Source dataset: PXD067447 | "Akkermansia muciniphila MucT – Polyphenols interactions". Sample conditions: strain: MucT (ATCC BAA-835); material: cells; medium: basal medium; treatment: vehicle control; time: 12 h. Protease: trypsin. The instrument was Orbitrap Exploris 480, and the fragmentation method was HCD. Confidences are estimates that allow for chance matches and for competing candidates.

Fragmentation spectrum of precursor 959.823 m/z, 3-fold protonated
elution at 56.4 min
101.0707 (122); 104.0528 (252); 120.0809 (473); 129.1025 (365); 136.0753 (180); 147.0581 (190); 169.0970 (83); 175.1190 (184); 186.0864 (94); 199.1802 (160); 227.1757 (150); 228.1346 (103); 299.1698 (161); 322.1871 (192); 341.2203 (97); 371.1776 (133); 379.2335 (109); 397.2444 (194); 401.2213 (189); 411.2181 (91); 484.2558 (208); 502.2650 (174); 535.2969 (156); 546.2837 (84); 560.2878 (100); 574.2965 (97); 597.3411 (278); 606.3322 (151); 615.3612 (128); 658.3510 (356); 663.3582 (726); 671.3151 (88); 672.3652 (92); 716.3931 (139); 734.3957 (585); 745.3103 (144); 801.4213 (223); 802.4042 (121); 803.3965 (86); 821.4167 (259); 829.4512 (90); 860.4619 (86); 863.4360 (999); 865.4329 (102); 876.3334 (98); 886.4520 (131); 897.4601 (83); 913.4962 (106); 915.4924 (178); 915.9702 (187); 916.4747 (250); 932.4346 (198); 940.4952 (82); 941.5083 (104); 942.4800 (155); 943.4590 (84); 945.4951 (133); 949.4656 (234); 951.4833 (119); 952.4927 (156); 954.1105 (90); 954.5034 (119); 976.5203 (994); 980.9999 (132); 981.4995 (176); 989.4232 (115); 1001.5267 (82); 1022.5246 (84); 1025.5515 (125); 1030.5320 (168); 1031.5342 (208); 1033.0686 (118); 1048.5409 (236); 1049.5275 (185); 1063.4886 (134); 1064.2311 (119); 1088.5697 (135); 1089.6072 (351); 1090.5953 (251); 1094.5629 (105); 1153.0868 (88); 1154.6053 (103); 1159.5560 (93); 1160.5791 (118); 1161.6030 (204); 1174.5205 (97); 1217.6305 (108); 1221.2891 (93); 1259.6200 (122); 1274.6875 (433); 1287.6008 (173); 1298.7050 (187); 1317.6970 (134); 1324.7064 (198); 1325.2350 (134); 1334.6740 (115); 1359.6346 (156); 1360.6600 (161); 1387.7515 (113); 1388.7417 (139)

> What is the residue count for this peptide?
Its length is 27 residues.

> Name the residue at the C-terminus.
That is arginine (R).

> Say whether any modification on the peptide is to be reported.
Yes, this peptide has propionamide on C3.

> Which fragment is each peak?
{"175.12": "y1 +R", "322.19": "y2 +F", "535.30": "y4 +NV", "606.33": "y5 +A", "663.36": "y6 +G", "734.40": "y7 +A", "863.44": "y8 +E", "976.52": "y9 +I", "1089.61": "y10 +L", "1274.69": "y12 +GQ", "1387.75": "y13 +L", "227.18": "b2 +II", "401.22": "b3 +C[Propionamide]", "502.27": "b4 +T", "615.36": "b5 +I", "672.37": "b6 +G", "941.51": "b9 +PAT", "1359.63": "b13", "484.26": "b4-18", "597.34": "b5-18", "199.18": "a2", "299.17": "int LGQ", "101.07": "immonium Q", "104.05": "immonium M", "120.08": "immonium F"}

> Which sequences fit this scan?
IIC[Propionamide]TIGPATDTSDMLGQLIEAGANVFR (probable)

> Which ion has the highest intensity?
The peak at m/z 863.4360 comes from y8, that is, the last 8 residues (EAGANVFR), charge 1+.

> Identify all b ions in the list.
b2, b3, b4, b5, b6, b9 and b13.